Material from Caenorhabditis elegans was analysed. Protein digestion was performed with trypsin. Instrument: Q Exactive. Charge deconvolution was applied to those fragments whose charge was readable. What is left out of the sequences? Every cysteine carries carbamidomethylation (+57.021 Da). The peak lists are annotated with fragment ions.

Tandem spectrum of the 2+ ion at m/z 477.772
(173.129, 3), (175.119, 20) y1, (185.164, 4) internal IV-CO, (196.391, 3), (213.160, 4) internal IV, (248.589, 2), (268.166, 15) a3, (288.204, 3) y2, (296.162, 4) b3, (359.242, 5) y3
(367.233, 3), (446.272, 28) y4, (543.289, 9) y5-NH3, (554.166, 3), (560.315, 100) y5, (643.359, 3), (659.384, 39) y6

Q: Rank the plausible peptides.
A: {"[Gln->pyro-Glu]-QAIVNSAIR": 0.99}